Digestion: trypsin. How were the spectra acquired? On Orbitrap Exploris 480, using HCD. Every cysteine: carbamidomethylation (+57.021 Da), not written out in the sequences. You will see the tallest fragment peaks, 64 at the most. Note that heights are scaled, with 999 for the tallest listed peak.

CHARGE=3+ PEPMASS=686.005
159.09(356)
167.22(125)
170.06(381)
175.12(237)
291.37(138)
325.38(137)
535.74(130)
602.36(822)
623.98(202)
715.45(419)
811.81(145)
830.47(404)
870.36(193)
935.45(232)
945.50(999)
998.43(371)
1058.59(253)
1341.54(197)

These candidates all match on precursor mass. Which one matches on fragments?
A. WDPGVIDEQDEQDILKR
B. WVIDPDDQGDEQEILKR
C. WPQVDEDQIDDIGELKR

Option C. Matched ions (b and y): 2 for A, 2 for B and 10 for C.

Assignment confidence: 99%
Assigned peaks:
ion	m/z
Imm-W	159.09
y1	175.12
y5	602.36
y16+++	623.98
y6	715.45
y7	830.47
b7	870.36
y16++	935.45
y8	945.50
b8	998.43
y9	1058.59
b11	1341.54